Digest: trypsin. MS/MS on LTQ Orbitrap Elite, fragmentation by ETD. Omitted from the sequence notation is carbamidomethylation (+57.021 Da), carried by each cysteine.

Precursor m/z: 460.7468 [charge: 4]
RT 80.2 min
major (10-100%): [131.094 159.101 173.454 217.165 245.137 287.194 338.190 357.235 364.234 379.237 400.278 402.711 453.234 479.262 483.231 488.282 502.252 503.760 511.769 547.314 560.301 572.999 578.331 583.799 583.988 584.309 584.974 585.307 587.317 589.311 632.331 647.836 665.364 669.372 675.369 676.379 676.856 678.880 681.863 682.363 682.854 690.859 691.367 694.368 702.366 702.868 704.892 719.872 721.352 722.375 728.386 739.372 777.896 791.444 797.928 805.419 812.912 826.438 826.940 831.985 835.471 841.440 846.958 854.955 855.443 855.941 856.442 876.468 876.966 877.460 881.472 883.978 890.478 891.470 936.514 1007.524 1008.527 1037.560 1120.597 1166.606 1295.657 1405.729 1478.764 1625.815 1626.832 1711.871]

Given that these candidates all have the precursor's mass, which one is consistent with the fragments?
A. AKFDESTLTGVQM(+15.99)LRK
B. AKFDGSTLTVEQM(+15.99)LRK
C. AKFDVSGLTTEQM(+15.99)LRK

C (AKFDVSGLTTEQM(+15.99)LRK). Looking at matched c and z ions, we get 20 for A, 22 for B and 31 for C.

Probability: 0.99
Fragment assignments: [(364.234, "c3"), (739.372, "z13(2+)"), (856.442, "c15(2+) iso1"), (338.190, "z5(2+)"), (647.836, "c12(2+)"), (453.234, "z7(2+)"), (855.941, "c15(2+)"), (547.314, "z4"), (722.375, "c7"), (1166.606, "c11"), (877.460, "z15(2+) iso1"), (217.165, "c2"), (560.301, "z9(2+)"), (812.912, "z14(2+)"), (585.307, "z15(3+) iso1"), (936.514, "c9"), (402.711, "z6(2+)"), (721.352, "c13(2+)"), (287.194, "z2"), (584.974, "z15(3+)"), (835.471, "c8"), (777.896, "c14(2+)"), (632.331, "z11(2+)"), (400.278, "z3"), (578.331, "c5"), (503.760, "z8(2+)"), (676.379, "z5+H"), (1037.560, "c10"), (479.262, "c4"), (682.363, "z12(2+) iso1"), (876.966, "z15(2+)"), (131.094, "z1"), (681.863, "z12(2+)"), (583.799, "c11(2+)"), (805.419, "z6+H"), (1120.597, "z9+H"), (665.364, "c6"), (675.369, "z5"), (1008.527, "z8+H iso1"), (1625.815, "z14+H"), (1007.524, "z8+H")]